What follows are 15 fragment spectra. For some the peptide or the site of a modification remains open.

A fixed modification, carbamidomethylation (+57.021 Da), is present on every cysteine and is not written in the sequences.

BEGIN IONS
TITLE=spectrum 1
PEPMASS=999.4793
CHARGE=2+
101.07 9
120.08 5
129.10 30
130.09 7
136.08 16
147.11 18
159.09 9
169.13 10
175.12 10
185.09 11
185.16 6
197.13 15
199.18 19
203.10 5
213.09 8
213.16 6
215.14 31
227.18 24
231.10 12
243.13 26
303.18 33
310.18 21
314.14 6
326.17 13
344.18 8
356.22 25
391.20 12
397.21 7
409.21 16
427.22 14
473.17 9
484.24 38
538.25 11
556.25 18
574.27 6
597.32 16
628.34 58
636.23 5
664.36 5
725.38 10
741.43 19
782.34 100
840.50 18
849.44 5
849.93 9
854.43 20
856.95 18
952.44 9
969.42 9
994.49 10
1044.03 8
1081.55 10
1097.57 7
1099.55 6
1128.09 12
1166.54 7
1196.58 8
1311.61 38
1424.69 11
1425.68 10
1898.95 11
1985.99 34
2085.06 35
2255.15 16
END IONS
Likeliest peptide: LLEIETEAM(+15.99)GIPEMDYK (high)
Share of listed intensity explained: 31%; Protein: DNA sliding clamp PCNA (Tb09.160.3710, Q38F34)
Marked peaks: 782.34: y6, 129.10: y1-H2O, 356.22: b3, 227.18: b2, 310.18: y2, 199.18: a2, 147.11: y1, 136.08: immonium Y, 326.17: internal-IET-H2O, 1424.69: b13-H2O, 473.17: internal-PEMD, 952.44: y8, 344.18: internal-IET, 397.21: internal-GIPE, 130.09: y1-NH3, 636.23: internal-PEMDY

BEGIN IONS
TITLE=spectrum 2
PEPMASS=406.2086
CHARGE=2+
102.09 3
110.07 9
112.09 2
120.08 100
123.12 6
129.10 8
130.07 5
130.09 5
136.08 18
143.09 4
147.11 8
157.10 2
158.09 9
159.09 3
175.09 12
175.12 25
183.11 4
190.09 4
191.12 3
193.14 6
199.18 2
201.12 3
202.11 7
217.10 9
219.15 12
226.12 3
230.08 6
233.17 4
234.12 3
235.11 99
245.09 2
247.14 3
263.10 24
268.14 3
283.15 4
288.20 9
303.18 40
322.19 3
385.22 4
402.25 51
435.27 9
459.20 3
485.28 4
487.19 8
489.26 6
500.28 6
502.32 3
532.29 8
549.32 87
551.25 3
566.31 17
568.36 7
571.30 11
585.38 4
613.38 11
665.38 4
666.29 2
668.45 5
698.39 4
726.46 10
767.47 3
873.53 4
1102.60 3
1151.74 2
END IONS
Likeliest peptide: DFFVGAR (high)
Share of listed intensity explained: 64%; Protein: DM10 domain-containing protein (Tb11.47.0006, Q387A9)
Marked peaks: 120.08: immonium F, 235.11: a2, 549.32: y5, 402.25: y4, 303.18: y3, 175.12: y1, 263.10: b2, 219.15: internal-FV-CO, 158.09: y1-NH3, 129.10: internal-VG-CO, 532.29: y5-NH3, 385.22: y4-NH3, 247.14: internal-FV, 157.10: internal-VG, 112.09: immonium R-NH3, 245.09: b2-H2O

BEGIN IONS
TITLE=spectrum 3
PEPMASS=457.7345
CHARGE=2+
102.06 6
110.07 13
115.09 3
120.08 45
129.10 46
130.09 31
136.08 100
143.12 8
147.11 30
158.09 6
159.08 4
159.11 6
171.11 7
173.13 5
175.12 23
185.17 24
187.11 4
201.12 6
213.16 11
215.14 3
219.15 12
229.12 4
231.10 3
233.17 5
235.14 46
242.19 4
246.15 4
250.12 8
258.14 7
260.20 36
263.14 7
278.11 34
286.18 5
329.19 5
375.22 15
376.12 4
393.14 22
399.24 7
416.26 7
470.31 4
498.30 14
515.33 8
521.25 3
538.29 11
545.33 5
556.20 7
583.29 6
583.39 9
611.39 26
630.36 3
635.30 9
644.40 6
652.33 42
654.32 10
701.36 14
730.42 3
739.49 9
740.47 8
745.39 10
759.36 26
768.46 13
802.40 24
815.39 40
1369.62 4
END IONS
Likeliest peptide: VYNYDLK (very high)
Share of listed intensity explained: 48%; Protein: Prefoldin subunit 3 (Tb07.8P12.860, Q57TZ7)
Marked peaks: 136.08: immonium Y, 129.10: y1-H2O, 235.14: a2, 652.33: y5, 815.39: y6, 260.20: y2, 130.09: y1-NH3, 147.11: y1, 393.14: internal-NYD, 375.22: y3, 538.29: y4, 635.30: y5-NH3, 263.14: b2, 556.20: internal-YNYD, 242.19: y2-H2O

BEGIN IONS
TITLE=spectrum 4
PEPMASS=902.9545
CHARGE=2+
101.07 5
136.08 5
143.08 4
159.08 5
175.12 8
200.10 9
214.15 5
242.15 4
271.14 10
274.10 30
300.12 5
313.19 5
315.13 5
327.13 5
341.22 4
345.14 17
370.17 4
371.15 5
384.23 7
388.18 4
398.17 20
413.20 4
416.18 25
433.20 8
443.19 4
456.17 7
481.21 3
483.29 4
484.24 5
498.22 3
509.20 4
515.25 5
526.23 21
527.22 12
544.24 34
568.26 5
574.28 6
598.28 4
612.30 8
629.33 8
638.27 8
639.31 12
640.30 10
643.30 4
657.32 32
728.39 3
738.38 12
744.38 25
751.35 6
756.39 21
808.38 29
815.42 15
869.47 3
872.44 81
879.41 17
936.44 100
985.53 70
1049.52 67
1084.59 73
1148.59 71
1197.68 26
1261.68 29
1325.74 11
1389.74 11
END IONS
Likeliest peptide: TGDAAQIVIGAGINM(+15.99)AMR (low); else TGDAAQIVIGAGINMAM(+15.99)R (low)
Localization is not certain.
Protein: Bifunctional ligase/repressor BirA (birA, P06709)
Marked peaks, taking the likeliest candidate: 936.44: y9, 872.44: y9-CH4SO, 1084.59: y11-CH4SO, 1148.59: y11, 985.53: y10-CH4SO, 1049.52: y10, 544.24: b6, 657.32: b7, 274.10: b3, 1261.68: y12, 808.38: y7, 1197.68: y12-CH4SO, 416.18: b5, 744.38: y7-CH4SO, 526.23: b6-H2O, 756.39: b8, 398.17: b5-H2O, 345.14: b4, 879.41: y8, 815.42: y8-CH4SO, 639.31: b7-H2O, 738.38: b8-H2O, 1389.74: y13, 1325.74: y13-CH4SO, 271.14: internal-AAQ, 640.30: b7-NH3, 200.10: internal-AQ, 629.33: a7, 638.27: y5, 175.12: y1, 384.23: internal-AAQI, 751.35: y6, 327.13: b4-H2O, 214.15: internal-QI-CO, 159.08: b2, 315.13: internal-GDAA, 101.07: immonium Q, 313.19: internal-AQI, 341.22: internal-QIV, 242.15: internal-QI, 388.18: a5, 143.08: internal-AA, 728.39: a8, 869.47: b9

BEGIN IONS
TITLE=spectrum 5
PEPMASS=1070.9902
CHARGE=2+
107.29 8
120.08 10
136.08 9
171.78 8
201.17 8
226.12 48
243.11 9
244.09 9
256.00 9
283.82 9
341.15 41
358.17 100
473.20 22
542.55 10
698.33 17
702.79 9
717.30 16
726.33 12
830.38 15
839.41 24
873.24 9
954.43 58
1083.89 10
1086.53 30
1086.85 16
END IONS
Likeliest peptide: TEEDELLPEEAEGLIDPQN (low)
Marked peaks: 358.17: y3, 341.15: y3-NH3, 473.20: y4, 717.30: b6, 830.38: b7, 244.09: y2-NH3, 243.11: y2-H2O

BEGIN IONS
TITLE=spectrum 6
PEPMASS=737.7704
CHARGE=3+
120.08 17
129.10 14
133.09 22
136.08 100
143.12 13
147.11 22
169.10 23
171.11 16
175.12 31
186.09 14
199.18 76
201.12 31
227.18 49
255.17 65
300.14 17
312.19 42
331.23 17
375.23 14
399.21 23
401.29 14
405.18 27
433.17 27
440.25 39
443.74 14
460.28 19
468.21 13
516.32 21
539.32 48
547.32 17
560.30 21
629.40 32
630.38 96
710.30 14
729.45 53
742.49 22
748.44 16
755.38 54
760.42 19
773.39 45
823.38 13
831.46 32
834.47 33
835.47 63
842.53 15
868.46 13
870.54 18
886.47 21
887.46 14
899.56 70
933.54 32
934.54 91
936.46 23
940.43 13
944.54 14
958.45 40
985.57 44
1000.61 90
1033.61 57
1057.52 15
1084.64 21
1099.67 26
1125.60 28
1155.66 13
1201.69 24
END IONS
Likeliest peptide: IIPAMVTTTALVTGLVGIEALK (very high)
Share of listed intensity explained: 29%; Protein: Ubiquitin-activating enzyme E1, putative (Tb08.26A17.680, Q57XC5)
Marked peaks: 630.38: y6, 1000.61: y10, 199.18: a2, 899.56: y9, 729.45: y7, 227.18: b2, 1099.67: y11, 399.21: internal-PAMV, 147.11: y1, 460.28: y4, 300.14: internal-PAM, 331.23: y3, 842.53: y8, 944.54: y19 2+, 129.10: y1-H2O

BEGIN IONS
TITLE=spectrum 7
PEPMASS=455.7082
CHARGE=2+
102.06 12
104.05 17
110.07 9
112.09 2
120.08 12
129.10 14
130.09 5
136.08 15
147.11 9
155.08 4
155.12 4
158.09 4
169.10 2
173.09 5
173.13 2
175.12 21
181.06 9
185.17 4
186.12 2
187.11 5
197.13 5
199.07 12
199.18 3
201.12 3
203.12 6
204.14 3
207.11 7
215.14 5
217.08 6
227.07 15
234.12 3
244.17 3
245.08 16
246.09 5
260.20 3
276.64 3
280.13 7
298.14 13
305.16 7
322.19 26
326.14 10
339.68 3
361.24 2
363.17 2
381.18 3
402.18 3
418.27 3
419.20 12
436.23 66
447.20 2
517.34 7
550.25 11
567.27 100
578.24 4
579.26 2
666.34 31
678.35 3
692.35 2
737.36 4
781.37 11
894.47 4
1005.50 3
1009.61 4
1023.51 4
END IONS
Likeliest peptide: EDVMNFR (very high)
Share of listed intensity explained: 64%; Protein: C2 domain-containing protein (Tb11.02.1980, Q385X5)
Marked peaks: 567.27: y4, 436.23: y3, 666.34: y5, 322.19: y2, 175.12: y1, 104.05: immonium M, 245.08: b2, 227.07: b2-H2O, 120.08: immonium F, 419.20: y3-NH3, 102.06: a1, 550.25: y4-NH3, 781.37: y6, 326.14: b3-H2O, 305.16: y2-NH3, 217.08: a2, 246.09: internal-MN, 158.09: y1-NH3, 447.20: parent-NH3 2+, 112.09: immonium R-NH3

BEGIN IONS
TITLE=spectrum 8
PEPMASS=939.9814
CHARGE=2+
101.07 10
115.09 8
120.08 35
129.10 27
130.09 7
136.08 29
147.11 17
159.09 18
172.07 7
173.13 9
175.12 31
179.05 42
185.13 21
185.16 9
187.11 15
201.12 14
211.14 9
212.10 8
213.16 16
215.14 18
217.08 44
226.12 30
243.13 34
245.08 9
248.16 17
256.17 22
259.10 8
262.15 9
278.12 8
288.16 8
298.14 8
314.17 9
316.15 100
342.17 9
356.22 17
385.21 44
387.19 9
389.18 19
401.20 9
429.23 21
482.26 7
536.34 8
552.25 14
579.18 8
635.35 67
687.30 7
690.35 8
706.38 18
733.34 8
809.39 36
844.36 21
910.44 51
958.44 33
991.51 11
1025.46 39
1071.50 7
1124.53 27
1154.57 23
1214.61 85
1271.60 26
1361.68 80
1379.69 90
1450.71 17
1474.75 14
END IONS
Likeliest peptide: TDVLAPQYYYELYLK (very high)
Share of listed intensity explained: 36%; Protein: Vacuolar protein sorting-associated protein 35 (Tb10.70.5460, Q38C17)
Marked peaks: 316.15: b3, 1379.69: y10, 1361.68: y10-H2O, 217.08: b2, 136.08: immonium Y, 129.10: y1-H2O, 1154.57: y8, 429.23: b4, 389.18: internal-PQY, 147.11: y1, 1450.71: y11, 991.51: y7, 101.07: immonium Q, 690.35: y10 2+, 288.16: a3, 536.34: y4, 298.14: b3-H2O, 482.26: b5-H2O, 130.09: y1-NH3

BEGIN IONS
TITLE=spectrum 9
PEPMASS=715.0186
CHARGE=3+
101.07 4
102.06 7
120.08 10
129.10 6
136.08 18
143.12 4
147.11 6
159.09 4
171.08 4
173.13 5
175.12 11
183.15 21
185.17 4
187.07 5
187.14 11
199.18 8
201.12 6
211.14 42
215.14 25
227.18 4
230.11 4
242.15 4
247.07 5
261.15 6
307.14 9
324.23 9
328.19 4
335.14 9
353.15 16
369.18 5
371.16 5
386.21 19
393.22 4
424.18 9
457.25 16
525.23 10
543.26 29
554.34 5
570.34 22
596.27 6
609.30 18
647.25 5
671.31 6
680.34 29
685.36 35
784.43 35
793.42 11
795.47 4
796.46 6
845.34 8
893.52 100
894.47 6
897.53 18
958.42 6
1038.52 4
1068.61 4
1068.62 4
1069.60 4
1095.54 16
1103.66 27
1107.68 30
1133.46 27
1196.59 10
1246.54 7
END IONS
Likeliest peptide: MPEFQANEGEILVDIAPNR (high)
Share of listed intensity explained: 25%; Protein: Dynein, putative (Tb11.01.5910, Q382A7)
Marked peaks: 685.36: y6, 784.43: y7, 1133.46: b10, 570.34: y5, 386.21: y3, 457.25: y4, 175.12: y1, 120.08: immonium F, 102.06: immonium E, 1246.54: b11, 369.18: y3-NH3, 328.19: internal-LVD, 101.07: immonium Q

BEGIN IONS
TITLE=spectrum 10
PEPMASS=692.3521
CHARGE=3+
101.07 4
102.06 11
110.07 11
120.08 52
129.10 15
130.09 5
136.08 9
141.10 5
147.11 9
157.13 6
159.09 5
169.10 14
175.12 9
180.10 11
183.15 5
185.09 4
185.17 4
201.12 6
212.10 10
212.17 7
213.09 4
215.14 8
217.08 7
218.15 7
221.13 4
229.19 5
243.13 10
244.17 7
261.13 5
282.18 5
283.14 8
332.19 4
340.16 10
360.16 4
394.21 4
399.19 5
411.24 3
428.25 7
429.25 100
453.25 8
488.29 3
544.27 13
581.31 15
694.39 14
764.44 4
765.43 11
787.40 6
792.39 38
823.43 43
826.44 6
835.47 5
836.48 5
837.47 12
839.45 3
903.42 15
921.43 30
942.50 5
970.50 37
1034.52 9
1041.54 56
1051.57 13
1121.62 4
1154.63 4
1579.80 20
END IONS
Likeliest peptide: TTHIQLEFAIETFDPNAK (very high)
Share of listed intensity explained: 73%
Marked peaks: 429.25: y4, 1041.54: b9, 120.08: immonium F, 823.43: b7, 792.39: y7, 970.50: b8, 921.43: y8, 581.31: b5, 903.42: y8-H2O, 129.10: y1-H2O, 694.39: b6, 544.27: y5, 102.06: immonium E, 110.07: immonium H, 212.10: internal-PN, 340.16: b3, 243.13: internal-LE, 147.11: y1, 1034.52: y9, 283.14: internal-PNA, 453.25: b4, 215.14: internal-LE-CO, 218.15: y2, 201.12: y2-NH3, 130.09: y1-NH3, 942.50: a8, 360.16: internal-FDP, 101.07: immonium Q, 185.09: b2-H2O, 332.19: y3, 213.09: internal-DP, 1154.63: b10, 411.24: y4-H2O

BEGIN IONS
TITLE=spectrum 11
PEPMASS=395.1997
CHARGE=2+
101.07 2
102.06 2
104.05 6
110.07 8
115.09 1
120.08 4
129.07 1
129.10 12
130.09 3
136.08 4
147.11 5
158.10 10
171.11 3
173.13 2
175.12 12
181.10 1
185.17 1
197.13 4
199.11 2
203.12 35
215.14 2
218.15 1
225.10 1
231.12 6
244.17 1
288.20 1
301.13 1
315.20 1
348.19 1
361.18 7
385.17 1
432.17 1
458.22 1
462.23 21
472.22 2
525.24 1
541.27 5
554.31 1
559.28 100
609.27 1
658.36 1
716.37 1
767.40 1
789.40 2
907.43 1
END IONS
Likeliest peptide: MVPTADR (very high)
Share of listed intensity explained: 70%; Protein: Elongation factor 2 (Tb10.70.2650, Q38BE4)
Marked peaks: 559.28: y5, 203.12: a2, 462.23: y4, 175.12: y1, 361.18: y3, 231.12: b2, 104.05: immonium M, 197.13: internal-VP, 171.11: internal-PT-CO, 199.11: internal-PT, 385.17: internal-PTAD, 181.10: internal-PT-H2O, 658.36: y6

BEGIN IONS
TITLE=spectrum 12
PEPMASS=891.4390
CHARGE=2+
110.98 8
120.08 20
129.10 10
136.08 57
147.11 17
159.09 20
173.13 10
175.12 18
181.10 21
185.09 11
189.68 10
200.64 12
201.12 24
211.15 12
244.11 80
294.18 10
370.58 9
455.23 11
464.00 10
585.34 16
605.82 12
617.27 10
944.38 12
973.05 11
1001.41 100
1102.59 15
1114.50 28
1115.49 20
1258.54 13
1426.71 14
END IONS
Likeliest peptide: GWLPTLIGYSMQGACK (high)
Share of listed intensity explained: 52%; Protein: Mitochondrial carrier protein, putative (Tb09.211.1750, Q38DX9)
Marked peaks: 1001.41: y9, 244.11: b2, 136.08: immonium Y, 1114.50: y10, 159.09: immonium W, 147.11: y1, 211.15: internal-LP, 129.10: y1-H2O

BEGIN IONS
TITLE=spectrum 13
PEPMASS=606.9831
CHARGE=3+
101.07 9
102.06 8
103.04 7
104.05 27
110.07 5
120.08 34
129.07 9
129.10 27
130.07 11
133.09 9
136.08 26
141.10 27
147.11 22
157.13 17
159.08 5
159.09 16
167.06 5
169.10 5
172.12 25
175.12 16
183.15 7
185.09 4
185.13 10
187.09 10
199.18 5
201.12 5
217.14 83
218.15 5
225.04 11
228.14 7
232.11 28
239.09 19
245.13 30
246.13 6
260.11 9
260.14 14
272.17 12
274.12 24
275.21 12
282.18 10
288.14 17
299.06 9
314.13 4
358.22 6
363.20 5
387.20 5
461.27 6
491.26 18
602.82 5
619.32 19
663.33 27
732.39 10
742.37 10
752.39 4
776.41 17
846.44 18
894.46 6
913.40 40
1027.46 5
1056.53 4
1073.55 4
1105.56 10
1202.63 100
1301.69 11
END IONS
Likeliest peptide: MLLCVPSELLSDADKK (very high)
Share of listed intensity explained: 39%; Protein: Ethanolamine-phosphate cytidylyltransferase (Tb11.01.5730, Q382C3)
Marked peaks: 1202.63: y11, 217.14: a2, 245.13: b2, 104.05: immonium M, 129.10: y1-H2O, 663.33: y6, 147.11: y1, 776.41: y7, 275.21: y2, 1301.69: y12, 102.06: immonium E, 358.22: b3, 461.27: y4, 387.20: internal-LLC, 314.13: internal-PSE

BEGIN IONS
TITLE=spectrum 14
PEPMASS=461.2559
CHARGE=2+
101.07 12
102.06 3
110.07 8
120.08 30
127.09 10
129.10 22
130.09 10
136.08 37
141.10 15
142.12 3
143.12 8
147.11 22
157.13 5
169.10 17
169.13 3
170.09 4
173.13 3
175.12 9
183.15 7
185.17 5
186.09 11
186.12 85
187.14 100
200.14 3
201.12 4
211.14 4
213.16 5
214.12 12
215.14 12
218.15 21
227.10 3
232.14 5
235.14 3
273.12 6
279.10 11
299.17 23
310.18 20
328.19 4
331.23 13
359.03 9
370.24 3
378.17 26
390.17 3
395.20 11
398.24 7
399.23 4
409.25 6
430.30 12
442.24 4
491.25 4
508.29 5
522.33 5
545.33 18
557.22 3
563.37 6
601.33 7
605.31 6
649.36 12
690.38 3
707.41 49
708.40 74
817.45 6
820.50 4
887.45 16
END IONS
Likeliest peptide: NVYDVIAK (very high)
Share of listed intensity explained: 42%; Protein: Kinesin-like protein (Tb08.26A17.630, Q57XC6)
Marked peaks: 186.12: a2, 708.40: y6, 136.08: immonium Y, 378.17: internal-VYD, 147.11: y1, 129.10: y1-H2O, 218.15: y2, 545.33: y5, 331.23: y3, 430.30: y4, 214.12: b2, 130.09: y1-NH3, 328.19: internal-DVI, 399.23: internal-DVIA, 201.12: y2-NH3, 491.25: internal-YDVI, 200.14: y2-H2O

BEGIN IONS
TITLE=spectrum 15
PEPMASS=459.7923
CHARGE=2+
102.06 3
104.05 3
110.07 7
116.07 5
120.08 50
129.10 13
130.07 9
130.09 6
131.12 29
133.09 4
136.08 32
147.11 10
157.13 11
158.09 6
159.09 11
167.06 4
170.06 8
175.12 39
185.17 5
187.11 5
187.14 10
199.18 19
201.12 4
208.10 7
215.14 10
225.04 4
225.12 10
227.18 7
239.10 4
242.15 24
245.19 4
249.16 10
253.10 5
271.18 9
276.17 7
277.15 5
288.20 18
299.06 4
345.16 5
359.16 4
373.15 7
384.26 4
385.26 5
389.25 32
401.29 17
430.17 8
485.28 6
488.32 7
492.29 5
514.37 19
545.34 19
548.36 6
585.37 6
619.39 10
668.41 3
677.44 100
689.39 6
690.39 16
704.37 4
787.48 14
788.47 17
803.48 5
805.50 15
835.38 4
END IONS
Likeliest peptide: LQYLLLR (very high)
Share of listed intensity explained: 46%; Protein: AAA+ ATPase domain-containing protein (TB927.1.1890, Q4GZ30)
Marked peaks: 677.44: y5, 175.12: y1, 136.08: immonium Y, 242.15: b2, 514.37: y4, 199.18: internal-LL-CO, 288.20: y2, 788.47: y6-NH3, 401.29: y3, 805.50: y6, 249.16: internal-YL-CO, 225.12: b2-NH3, 271.18: y2-NH3, 227.18: internal-LL, 158.09: y1-NH3, 277.15: internal-YL, 384.26: y3-NH3

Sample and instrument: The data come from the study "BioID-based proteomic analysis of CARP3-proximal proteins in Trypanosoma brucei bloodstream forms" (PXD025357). Source species: Trypanosoma brucei. The study asks which proteins lie close to the flagellar tip protein CARP3, which is needed for social motility and tsetse fly salivary gland colonization in Trypanosoma brucei. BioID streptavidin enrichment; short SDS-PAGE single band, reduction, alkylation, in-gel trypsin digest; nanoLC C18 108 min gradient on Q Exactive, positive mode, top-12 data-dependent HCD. Digestion was done with trypsin. Acquired on Q Exactive. The peak lists were processed by MaxQuant, which moves fragments of known charge to their 1+ m/z.